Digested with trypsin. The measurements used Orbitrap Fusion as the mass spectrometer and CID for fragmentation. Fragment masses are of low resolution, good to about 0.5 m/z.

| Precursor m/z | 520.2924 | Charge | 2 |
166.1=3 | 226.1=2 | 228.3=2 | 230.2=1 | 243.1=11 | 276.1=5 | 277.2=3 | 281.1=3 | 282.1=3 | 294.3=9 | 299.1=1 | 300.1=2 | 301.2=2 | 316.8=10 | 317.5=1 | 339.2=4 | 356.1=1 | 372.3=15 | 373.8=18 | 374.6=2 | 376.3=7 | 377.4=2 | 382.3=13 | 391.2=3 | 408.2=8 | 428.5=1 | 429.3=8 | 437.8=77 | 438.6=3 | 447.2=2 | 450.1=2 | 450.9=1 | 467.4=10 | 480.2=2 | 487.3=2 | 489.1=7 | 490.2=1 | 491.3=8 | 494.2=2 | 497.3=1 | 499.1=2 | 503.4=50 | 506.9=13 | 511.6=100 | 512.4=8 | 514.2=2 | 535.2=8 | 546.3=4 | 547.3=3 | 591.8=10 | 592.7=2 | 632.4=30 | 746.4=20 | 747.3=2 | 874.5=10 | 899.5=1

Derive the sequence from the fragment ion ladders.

Precursor m/z = 520.2924, charge = 2+, neutral mass = 1038.570 Da.

Starting from water plus a proton (19.018), the y series reads from the C-terminus:
y1 166.1: +147.1 = F
y2 294.3: +128.2 = Q
y3 408.2: +113.9 = N
Mass difference, last y ion to MH+: 631.4 = an unassigned stretch

The b-ion series, read from the N-terminus, with a start of 1.007 (one proton):
b1 301.2: +300.2 = A with the terminal +229.16
b2 372.3: +71.1 = A
b4 632.4: +260.1 = maybe E + M, or F + L/I, or L/I + M(+15.99), or P + Y; order not shown
b5 746.4: +114.0 = N
b6 874.5: +128.1 = Q
Between the last b ion and the whole peptide (MH+ - H2O): 147.1 = F

Combined: (+229.16)-AA[gap 260.1]NQF. These steps give only the mass of each gap.

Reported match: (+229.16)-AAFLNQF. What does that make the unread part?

260.1 = FL (calculated 260.152)
Whole peptide: calculated 1038.570 Da, measured 1038.570.

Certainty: 0.98
Identified fragments: 166.1 = y1 +F | 294.3 = y2 +Q | 408.2 = y3 +N | 301.2 = b1 +(+229.16)-A | 372.3 = b2 +A | 632.4 = b4 +FL | 746.4 = b5 +N | 874.5 = b6 +Q | 276.1 = y2-H2O | 391.2 = y3-NH3 | 491.3 = a3 | 511.6 = precursor-H2O^2 | 747.3 = b5+i